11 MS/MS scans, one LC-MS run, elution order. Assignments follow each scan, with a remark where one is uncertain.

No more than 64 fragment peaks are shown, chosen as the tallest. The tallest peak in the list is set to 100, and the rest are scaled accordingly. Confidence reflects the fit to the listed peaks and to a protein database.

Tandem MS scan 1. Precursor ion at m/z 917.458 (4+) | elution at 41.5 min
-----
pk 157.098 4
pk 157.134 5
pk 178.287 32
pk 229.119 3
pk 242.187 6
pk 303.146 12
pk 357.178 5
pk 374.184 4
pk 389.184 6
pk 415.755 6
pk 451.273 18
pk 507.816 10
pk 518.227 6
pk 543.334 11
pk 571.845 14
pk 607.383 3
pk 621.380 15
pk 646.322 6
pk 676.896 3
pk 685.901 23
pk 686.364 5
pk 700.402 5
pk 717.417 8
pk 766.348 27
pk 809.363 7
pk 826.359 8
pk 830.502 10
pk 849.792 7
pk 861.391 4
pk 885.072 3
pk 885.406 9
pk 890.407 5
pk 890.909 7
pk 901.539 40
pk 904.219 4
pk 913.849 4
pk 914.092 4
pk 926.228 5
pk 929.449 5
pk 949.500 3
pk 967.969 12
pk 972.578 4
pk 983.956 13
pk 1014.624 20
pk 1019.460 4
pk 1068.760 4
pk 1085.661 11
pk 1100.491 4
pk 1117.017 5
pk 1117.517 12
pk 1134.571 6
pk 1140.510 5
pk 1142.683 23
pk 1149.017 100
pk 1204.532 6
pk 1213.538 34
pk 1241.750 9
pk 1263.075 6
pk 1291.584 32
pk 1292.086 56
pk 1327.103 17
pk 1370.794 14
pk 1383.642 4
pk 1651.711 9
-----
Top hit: KTSSLSILAIAGVEPYQEKPGEEYM(+15.99)NEAQLAHF (prob. 75%); else KTSSLSILAIAGVEPYQEKP(+15.99)GEEYMNEAQLAHF (prob. 15%)
These differ only in where the modification sits.
Protein match: RNA polymerase-binding transcription factor DksA (dksA, P0ABS3)
Fragment assignments for the first candidate:
- 157.098: internal-GV
- 229.119: internal-VE
- 303.146: y2
- 357.178: internal-AGVE
- 374.184: y3
- 389.184: internal-PYQ
- 415.755: b8^2+
- 451.273: b9^2+
- 507.816: b10^2+
- 518.227: internal-EPYQ
- 543.334: b11^2+
- 571.845: b12^2+
- 621.380: b13^2+
- 646.322: internal-PYQEK
- 676.896: b14-18^2+
- 685.901: b14^2+
- 686.364: y6
- 717.417: b7
- 766.348: y19^3+
- 809.363: y20^3+
- 826.359: y14^2+
- 830.502: b8
- 861.391: y22^3+
- 885.072: y23^3+
- 885.406: y23^3+ isotope
- 890.407: y15^2+
- 890.909: y15^2+ isotope
- 901.539: b9
- 929.449: y8
- 1014.624: b10
- 1085.661: b11
- 1100.491: y18^2+
- 1117.017: y19-64^2+
- 1117.517: y19-64^2+ isotope
- 1140.510: y19-17^2+
- 1142.683: b12
- 1149.017: y19^2+
- 1204.532: y20-18^2+
- 1213.538: y20^2+
- 1241.750: b13
- 1263.075: y21^2+
- 1291.584: y22^2+
- 1292.086: y22^2+ isotope
- 1327.103: y23^2+
- 1370.794: b14
- 1383.642: y24^2+
- 1651.711: y14

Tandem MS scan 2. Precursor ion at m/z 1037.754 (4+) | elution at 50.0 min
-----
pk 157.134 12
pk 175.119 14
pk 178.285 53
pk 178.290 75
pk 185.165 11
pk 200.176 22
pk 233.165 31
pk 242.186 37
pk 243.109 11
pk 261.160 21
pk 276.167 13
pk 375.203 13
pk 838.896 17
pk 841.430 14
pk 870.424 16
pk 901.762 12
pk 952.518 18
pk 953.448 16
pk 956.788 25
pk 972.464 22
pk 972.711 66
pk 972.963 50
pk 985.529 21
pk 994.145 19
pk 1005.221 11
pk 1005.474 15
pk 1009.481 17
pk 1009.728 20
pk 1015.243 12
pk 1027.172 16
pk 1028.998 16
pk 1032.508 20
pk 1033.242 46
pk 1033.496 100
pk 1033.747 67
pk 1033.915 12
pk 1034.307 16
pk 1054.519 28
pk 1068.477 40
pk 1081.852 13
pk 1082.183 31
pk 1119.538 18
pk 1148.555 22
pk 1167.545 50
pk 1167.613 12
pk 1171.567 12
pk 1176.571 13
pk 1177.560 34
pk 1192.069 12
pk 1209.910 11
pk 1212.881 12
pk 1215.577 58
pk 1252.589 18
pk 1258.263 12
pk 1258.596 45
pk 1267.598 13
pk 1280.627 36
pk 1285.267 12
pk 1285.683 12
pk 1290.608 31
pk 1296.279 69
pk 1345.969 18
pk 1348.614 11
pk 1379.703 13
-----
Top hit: LFNQNSSLFDEIRAEHEQQAIHC(+57.02)VLVDEC(+57.02)QFLTR at M+1 (prob. 85%)
Modified residues: carbamidomethylation on C23 and carbamidomethylation on C29; Chemical formula: C179H276N52O58S2; Bond coverage: 16 of 33; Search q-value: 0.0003; Protein match: Thymidine kinase (tdk, P0A3L9)
Fragment assignments:
- 175.119: y1
- 233.165: a2
- 243.109: internal-NQ
- 261.160: b2
- 276.167: y2
- 375.203: b3
- 838.896: y13^2+
- 953.448: y7
- 972.464: y32^4+
- 972.711: y32^4+ isotope
- 972.963: y32^4+ 2nd isotope
- 994.145: b25^3+
- 1027.172: b26^3+
- 1033.242: precursor-17^4+
- 1033.496: precursor-17^4+ isotope
- 1033.747: precursor-17^4+ 2nd isotope
- 1068.477: y8
- 1081.852: y26^3+
- 1082.183: y26^3+ isotope
- 1119.538: y27^3+
- 1148.555: y28^3+
- 1167.545: y9
- 1177.560: y29^3+
- 1192.069: y19^2+
- 1215.577: y30^3+
- 1258.263: y31^3+
- 1258.596: y31^3+ isotope
- 1280.627: y10
- 1296.279: y32^3+
- 1379.703: y11

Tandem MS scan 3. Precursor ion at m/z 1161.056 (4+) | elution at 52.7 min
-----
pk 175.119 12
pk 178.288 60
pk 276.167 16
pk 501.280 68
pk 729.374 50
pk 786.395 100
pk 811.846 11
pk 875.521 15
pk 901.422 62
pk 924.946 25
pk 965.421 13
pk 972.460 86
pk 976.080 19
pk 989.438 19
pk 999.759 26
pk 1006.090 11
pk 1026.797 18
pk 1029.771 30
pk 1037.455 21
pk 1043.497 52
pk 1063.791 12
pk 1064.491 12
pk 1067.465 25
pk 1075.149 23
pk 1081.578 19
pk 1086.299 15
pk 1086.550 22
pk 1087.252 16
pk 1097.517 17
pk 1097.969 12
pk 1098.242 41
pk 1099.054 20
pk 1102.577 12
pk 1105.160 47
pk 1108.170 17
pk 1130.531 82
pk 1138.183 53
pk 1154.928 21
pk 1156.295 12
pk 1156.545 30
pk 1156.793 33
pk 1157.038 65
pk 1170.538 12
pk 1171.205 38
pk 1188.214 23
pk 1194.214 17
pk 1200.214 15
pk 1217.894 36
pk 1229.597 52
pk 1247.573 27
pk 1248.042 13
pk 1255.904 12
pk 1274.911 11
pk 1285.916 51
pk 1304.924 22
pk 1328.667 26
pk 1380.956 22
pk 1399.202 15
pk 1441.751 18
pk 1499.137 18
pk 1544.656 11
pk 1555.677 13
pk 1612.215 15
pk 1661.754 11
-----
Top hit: unknown

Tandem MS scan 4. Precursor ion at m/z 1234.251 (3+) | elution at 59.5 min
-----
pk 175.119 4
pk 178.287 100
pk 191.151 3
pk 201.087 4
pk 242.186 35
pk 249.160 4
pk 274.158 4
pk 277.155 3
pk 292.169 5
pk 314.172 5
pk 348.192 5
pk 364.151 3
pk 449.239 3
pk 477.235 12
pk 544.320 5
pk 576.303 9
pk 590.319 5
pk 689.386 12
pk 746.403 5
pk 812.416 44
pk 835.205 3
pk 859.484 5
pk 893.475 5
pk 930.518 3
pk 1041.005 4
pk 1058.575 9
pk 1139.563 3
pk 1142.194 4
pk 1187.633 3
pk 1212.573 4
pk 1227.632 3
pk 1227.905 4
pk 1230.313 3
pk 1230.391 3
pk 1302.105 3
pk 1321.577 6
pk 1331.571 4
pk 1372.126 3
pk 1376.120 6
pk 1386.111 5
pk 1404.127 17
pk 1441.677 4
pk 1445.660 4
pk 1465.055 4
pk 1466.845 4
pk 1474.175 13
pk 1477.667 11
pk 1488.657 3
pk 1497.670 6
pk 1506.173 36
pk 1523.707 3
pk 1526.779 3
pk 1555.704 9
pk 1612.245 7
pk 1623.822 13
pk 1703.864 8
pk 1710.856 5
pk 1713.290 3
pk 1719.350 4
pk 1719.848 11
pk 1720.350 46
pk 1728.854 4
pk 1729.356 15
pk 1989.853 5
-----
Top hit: IYAELVGFGM(+15.99)SSDAYHMTSPPENGAGAALAMANALR at M+1 (prob. 70%); else IYAELVGFGMSSDAYHM(+15.99)TSPPENGAGAALAMANALR at M+1 (prob. 20%)
These differ only in where the modification sits.
Protein match: 3-oxoacyl-[acyl-carrier-protein] synthase 2 (fabF, P0AAI7)
Fragment assignments for the first candidate:
- 175.119: y1
- 201.087: internal-AE
- 249.160: a2
- 277.155: b2
- 314.172: internal-AEL
- 348.192: b3
- 364.151: internal-YAE
- 449.239: a4
- 477.235: b4
- 544.320: y5
- 590.319: b5
- 689.386: b6
- 746.403: b7
- 812.416: y17^2+
- 859.484: y8
- 893.475: b8
- 930.518: y9
- 1058.575: y11
- 1212.573: precursor-64^3+
- 1227.905: precursor-18^3+
- 1302.105: y26^2+
- 1321.577: b25^2+
- 1372.126: y28-64^2+
- 1404.127: y28^2+
- 1474.175: y30-64^2+
- 1477.667: b29^2+
- 1497.670: y30-17^2+
- 1506.173: y30^2+
- 1523.707: y31-64^2+
- 1526.779: y16
- 1555.704: y31^2+
- 1612.245: y32^2+
- 1623.822: y17
- 1710.856: y18
- 1989.853: b18

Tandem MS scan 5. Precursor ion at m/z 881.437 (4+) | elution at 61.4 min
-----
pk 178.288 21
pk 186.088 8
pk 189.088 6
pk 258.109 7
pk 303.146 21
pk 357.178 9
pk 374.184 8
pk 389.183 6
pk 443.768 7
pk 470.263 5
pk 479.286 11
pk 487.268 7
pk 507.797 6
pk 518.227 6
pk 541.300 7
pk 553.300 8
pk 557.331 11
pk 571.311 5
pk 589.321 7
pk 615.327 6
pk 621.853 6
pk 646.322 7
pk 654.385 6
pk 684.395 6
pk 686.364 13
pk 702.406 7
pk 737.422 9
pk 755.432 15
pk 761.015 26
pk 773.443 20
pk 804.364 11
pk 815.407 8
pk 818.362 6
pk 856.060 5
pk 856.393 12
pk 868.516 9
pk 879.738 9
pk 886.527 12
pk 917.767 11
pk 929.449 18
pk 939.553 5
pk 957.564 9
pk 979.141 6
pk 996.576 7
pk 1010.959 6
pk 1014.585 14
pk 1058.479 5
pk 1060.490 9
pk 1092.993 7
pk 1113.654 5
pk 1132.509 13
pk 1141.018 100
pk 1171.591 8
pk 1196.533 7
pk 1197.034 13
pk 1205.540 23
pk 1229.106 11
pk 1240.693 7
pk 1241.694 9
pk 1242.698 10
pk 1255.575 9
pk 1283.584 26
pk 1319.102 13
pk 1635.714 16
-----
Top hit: TSSLSILAIAGVEPYQEKPGEEYMNEAQLAHF (prob. 99%)
Modified residues: none; Chemical formula: C157H240N38O52S; Bond coverage: 19 of 31; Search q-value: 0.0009; Protein match: RNA polymerase-binding transcription factor DksA (dksA, P0ABS3)
Fragment assignments:
- 189.088: b2
- 258.109: b3-18
- 303.146: y2
- 357.178: internal-AGVE
- 374.184: y3
- 389.183: internal-PYQ
- 487.268: y4
- 518.227: internal-EPYQ
- 571.311: b6-18
- 589.321: b6
- 615.327: y5
- 646.322: internal-PYQEK
- 684.395: b7-18
- 686.364: y6
- 702.406: b7
- 755.432: b8-18
- 761.015: y19^3+
- 773.443: b8
- 815.407: y7
- 818.362: y14^2+
- 856.060: y22^3+
- 856.393: y22^3+ isotope
- 868.516: b9-18
- 879.738: y23^3+
- 886.527: b9
- 929.449: y8
- 939.553: b10-18
- 957.564: b10
- 996.576: b11-18
- 1010.959: y17^2+
- 1014.585: b11
- 1060.490: y9
- 1113.654: b12
- 1132.509: y19-17^2+
- 1141.018: y19^2+
- 1196.533: y20-18^2+
- 1197.034: y20-17^2+
- 1205.540: y20^2+
- 1242.698: b13
- 1283.584: y22^2+
- 1319.102: y23^2+
- 1635.714: y14

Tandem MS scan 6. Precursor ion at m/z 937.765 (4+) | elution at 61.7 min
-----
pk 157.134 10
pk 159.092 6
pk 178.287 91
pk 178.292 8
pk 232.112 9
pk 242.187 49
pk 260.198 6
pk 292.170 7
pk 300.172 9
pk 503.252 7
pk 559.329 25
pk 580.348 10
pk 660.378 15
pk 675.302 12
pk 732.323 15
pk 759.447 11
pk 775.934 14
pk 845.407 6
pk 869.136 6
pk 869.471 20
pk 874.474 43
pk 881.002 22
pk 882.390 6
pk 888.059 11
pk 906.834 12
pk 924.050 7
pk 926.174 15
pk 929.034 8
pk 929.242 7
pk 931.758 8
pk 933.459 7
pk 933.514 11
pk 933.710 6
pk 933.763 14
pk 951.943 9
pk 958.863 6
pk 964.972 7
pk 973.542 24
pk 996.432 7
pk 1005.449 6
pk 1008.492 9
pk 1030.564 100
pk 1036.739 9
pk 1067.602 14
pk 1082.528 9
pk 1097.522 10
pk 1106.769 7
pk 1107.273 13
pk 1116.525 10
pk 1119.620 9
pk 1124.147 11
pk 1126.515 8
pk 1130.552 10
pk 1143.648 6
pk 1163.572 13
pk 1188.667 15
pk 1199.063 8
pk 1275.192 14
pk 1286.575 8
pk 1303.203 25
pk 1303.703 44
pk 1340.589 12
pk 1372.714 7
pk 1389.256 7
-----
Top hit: KITLQN(+0.98)GKLNVPENPIIPYIEGDGIGVDVTPAMLK (prob. 60%); else KITLQNGKLN(+0.98)VPENPIIPYIEGDGIGVDVTPAMLK (prob. 10%); else KITLQNGKLNVPEN(+0.98)PIIPYIEGDGIGVDVTPAMLK (prob. 10%); else KITLQ(+0.98)NGKLNVPENPIIPYIEGDGIGVDVTPAMLK (prob. 5%)
These differ only in where the modification sits.
Protein match: Isocitrate dehydrogenase [NADP] (icd, P08200)
Fragment assignments for the first candidate:
- 242.187: b2
- 260.198: y2
- 503.252: internal-PYIE
- 559.329: y5
- 660.378: y6
- 675.302: internal-PYIEGD
- 759.447: y7
- 775.934: b14^2+
- 869.136: b24^3+
- 874.474: y8
- 881.002: b16^2+
- 906.834: b25^3+
- 929.034: b17-17^2+
- 933.514: precursor-17^4+
- 933.763: precursor-17^4+ isotope
- 958.863: b27^3+
- 973.542: y9
- 1030.564: y10
- 1067.602: b19^2+
- 1124.147: b20^2+
- 1143.648: y11
- 1188.667: b21^2+
- 1303.203: b24^2+
- 1303.703: b24^2+ isotope
- 1372.714: y14

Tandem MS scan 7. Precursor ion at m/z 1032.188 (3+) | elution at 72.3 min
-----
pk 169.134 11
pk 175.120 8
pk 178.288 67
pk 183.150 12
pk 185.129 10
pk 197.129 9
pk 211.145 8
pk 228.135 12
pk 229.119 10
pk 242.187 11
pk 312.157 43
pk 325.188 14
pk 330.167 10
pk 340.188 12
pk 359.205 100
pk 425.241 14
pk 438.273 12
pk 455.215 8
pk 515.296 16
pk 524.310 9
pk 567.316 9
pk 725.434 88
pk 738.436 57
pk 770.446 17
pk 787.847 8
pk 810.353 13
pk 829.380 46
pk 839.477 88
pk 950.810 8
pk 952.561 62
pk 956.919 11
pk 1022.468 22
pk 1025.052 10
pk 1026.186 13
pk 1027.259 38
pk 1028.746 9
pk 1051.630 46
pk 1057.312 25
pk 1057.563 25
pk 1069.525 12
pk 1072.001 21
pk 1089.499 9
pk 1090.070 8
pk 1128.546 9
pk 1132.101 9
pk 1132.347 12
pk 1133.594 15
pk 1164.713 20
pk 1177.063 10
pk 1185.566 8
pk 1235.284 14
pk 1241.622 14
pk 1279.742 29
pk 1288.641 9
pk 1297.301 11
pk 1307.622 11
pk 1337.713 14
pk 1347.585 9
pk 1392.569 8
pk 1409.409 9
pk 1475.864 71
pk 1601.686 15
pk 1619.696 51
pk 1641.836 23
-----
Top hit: INPIEDM(+15.99)PYDE(+14.02)NGTPVDIVLNPLGVPSR (prob. 60%); else INPIEDM(+15.99)PYD(+14.02)ENGTPVDIVLNPLGVPSR (prob. 25%)
These differ only in where the modification sits.
Protein match: DNA-directed RNA polymerase subunit beta (rpoB, P0A8V4)
Fragment assignments for the first candidate:
- 169.134: internal-PV-28
- 175.120: y1
- 183.150: internal-PI-28
- 197.129: internal-PV
- 211.145: internal-PI
- 228.135: b2
- 229.119: internal-DI
- 312.157: internal-PVD
- 325.188: b3
- 340.188: internal-PIE
- 359.205: y3
- 425.241: internal-PVDI
- 438.273: b4
- 455.215: internal-PIED
- 515.296: y5
- 524.310: internal-PVDIV
- 567.316: b5
- 725.434: y7
- 738.436: y14^2+
- 829.380: b7
- 839.477: y8
- 952.561: y9
- 1026.186: precursor-18^3+
- 1051.630: y10
- 1089.499: b9
- 1133.594: y21^2+
- 1164.713: y11
- 1279.742: y12
- 1347.585: b11
- 1475.864: y14
- 1601.686: b14-18
- 1619.696: b14

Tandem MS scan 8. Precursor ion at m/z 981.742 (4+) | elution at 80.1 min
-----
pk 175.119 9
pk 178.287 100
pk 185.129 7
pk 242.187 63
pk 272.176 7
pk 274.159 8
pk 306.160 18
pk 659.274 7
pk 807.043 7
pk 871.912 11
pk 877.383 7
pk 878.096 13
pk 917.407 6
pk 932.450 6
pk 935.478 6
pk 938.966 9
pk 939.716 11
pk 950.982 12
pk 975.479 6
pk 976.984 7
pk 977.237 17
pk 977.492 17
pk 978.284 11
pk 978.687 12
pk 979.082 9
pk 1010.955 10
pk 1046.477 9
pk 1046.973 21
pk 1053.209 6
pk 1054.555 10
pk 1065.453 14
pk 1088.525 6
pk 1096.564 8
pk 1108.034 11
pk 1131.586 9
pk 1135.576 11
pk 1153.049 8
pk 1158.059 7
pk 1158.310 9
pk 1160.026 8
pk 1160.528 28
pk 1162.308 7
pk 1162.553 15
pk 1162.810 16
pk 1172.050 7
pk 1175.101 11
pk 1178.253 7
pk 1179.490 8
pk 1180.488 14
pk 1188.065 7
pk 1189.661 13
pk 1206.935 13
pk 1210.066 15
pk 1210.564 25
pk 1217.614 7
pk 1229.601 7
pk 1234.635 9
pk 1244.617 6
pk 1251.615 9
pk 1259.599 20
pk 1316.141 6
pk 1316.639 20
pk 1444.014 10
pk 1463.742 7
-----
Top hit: AVGYEGNAHVTIAALIEFIHTATLLHDDVVDESDMR at M+1 (prob. 80%)
Fragment assignments:
- 175.119: y1
- 306.160: y2
- 659.274: y11^2+
- 938.966: y34^4+
- 976.984: precursor-18^4+
- 977.237: precursor-17^4+
- 977.492: precursor-17^4+ isotope
- 1065.453: y9
- 1131.586: b22-17^2+
- 1172.050: y20^2+
- 1178.253: y32^3+
- 1180.488: y10
- 1251.615: y34^3+

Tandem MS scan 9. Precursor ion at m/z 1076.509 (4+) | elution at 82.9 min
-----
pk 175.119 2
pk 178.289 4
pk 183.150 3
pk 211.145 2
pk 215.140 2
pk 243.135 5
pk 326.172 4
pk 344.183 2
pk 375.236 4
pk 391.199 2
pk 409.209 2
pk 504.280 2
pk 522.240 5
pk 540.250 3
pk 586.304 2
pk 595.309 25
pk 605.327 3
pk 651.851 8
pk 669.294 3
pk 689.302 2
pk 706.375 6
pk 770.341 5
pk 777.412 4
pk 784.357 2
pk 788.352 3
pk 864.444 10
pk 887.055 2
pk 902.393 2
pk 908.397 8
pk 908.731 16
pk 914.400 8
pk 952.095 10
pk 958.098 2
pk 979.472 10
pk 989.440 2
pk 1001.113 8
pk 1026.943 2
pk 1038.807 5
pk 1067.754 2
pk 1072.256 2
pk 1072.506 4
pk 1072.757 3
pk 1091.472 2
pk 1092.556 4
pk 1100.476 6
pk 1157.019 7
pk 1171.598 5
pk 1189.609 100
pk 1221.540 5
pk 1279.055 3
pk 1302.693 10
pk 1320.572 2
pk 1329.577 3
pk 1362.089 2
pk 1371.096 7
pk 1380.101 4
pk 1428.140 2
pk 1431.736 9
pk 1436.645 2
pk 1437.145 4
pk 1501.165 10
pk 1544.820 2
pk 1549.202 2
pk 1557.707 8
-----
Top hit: no confident match

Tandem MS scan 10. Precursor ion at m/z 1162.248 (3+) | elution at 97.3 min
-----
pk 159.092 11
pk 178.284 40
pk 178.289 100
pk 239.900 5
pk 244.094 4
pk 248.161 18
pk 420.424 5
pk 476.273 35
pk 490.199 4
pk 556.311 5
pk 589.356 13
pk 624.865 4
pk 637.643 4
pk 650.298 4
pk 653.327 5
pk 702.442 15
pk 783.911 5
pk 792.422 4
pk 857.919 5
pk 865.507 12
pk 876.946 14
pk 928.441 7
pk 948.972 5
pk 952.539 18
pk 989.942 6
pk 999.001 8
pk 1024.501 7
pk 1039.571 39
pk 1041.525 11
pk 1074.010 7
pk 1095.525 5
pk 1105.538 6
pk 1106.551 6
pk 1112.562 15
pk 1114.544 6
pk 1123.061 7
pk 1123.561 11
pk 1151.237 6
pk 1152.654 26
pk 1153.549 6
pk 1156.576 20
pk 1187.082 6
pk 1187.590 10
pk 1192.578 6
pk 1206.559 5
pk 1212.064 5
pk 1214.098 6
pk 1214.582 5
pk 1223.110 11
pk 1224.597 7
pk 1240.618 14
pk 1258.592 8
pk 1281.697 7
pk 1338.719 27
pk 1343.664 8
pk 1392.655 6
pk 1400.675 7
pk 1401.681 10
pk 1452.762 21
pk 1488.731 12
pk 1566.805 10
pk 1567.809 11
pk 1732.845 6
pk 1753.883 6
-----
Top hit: GGLNLTNEELAQTFTE(+14.02)WNNGELSSYLIDITK (prob. 85%)
Modified residues: methylation on E16; Chemical formula: C154H238N38O54; Bond coverage: 20 of 30; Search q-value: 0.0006; Protein match: 6-phosphogluconate dehydrogenase, decarboxylating (gnd, P00350)
Fragment assignments:
- 159.092: Imm-W
- 244.094: internal-NE
- 248.161: y2
- 476.273: y4
- 556.311: b6
- 589.356: y5
- 653.327: b7-17
- 702.442: y6
- 783.911: y14^2+
- 865.507: y7
- 876.946: y15^2+
- 928.441: b9
- 952.539: y8
- 999.001: y17^2+
- 1024.501: b10-17
- 1039.571: y9
- 1041.525: b10
- 1095.525: b11-17
- 1112.562: b11
- 1114.544: y19-17^2+
- 1123.061: y19^2+
- 1123.561: y19^2+ isotope
- 1152.654: y10
- 1156.576: precursor-17^3+
- 1187.082: y20^2+
- 1187.590: y20^2+ isotope
- 1214.098: y21-17^2+
- 1240.618: b12
- 1281.697: y11
- 1338.719: y12
- 1343.664: y23^2+
- 1452.762: y13
- 1488.731: b14
- 1566.805: y14
- 1567.809: y14 isotope
- 1732.845: b16

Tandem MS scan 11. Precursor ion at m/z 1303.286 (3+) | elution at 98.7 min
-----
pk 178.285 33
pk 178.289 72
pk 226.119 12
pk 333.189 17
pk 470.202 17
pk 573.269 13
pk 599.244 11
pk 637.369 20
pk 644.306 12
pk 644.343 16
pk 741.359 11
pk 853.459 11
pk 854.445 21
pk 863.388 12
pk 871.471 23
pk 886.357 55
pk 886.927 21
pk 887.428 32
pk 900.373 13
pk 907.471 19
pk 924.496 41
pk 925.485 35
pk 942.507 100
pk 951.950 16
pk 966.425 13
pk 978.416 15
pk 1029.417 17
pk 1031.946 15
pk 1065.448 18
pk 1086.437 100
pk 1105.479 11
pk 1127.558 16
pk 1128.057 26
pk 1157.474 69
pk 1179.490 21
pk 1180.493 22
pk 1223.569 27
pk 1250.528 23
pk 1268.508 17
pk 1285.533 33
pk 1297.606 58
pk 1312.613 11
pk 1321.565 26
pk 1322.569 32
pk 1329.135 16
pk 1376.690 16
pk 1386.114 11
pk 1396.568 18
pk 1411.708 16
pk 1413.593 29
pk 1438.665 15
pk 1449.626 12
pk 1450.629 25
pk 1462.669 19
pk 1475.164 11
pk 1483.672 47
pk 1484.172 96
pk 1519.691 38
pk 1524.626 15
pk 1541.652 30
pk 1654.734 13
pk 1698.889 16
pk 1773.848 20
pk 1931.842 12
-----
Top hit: GTFPQLNLAPVNFDALFMNYLQQQAGE(+14.02)GTEEHQDA (prob. 30%); else GTFPQLNLAPVNFDALFMNYLQQQAGEGTE(+14.02)EHQDA (prob. 10%)
These differ only in where the modification sits.
Fragment assignments for the first candidate:
- 226.119: internal-PQ
- 470.202: y4
- 573.269: internal-PVNFD
- 599.244: y5
- 637.369: internal-PQLNLA
- 644.306: internal-PVNFDA
- 644.343: b6
- 741.359: b7-17
- 853.459: b8-18
- 854.445: b8-17
- 871.471: b8
- 886.357: y8
- 924.496: b9-18
- 925.485: b9-17
- 942.507: b9
- 966.425: y17^2+
- 1029.417: y9
- 1031.946: y18^2+
- 1086.437: y10
- 1105.479: y19^2+
- 1157.474: y11
- 1268.508: y12-17
- 1285.533: y12
- 1297.606: precursor-17^3+
- 1396.568: y13-17
- 1413.593: y13
- 1475.164: y26-17^2+
- 1483.672: y26^2+
- 1484.172: y26^2+ isotope
- 1524.626: y14-17
- 1541.652: y14
- 1654.734: y15
- 1698.889: b16
- 1931.842: y17

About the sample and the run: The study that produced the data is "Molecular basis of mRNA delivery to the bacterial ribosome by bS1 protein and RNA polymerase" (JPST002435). Sampled organism(s): Escherichia coli. Experimental condition: fraction: peptide SEC fraction 5. Proteins were cut into peptides with trypsin. Instrument: Orbitrap Fusion Lumos; fragmentation: HCD.